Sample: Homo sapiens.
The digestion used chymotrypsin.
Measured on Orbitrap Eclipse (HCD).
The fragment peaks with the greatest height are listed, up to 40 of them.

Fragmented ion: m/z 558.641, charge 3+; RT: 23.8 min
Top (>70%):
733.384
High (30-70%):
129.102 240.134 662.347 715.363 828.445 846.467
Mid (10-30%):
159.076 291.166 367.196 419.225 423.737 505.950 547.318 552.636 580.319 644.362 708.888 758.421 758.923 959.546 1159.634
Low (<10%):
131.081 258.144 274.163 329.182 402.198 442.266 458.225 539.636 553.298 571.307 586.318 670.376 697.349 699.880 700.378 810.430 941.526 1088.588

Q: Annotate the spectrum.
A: 291.166 y3 | 419.225 y4 | 547.318 y5 | 274.163 y5(2+) | 662.347 y6 | 733.384 y7 | 367.196 y7(2+) | 846.467 y8 | 423.737 y8(2+) | 959.546 y9 | 1088.588 y10 | 1159.634 y11 | 580.319 y11(2+) | 644.362 y12(2+) | 708.888 y13(2+) | 758.421 y14(2+) | 505.950 y14(3+) | 539.636 y15(3+) | 159.076 b2 | 258.144 b3 | 586.318 b6 | 715.363 b7 | 828.445 b8 | 941.526 b9 | 129.102 y1-H2O | 402.198 y4-NH3 | 699.880 y13-H2O(2+) | 700.378 y13-NH3(2+) | 240.134 b3-H2O | 697.349 b7-H2O | 810.430 b8-H2O | 131.081 a2 | 552.636 parent-H2O(3+) | 329.182 int EKA | 442.266 int KAEI | 458.225 int EKAE | 758.923 y14(2+) isotope

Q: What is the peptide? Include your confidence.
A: GTVEKAEIIADKQSGK
Confidence: near certain, 99%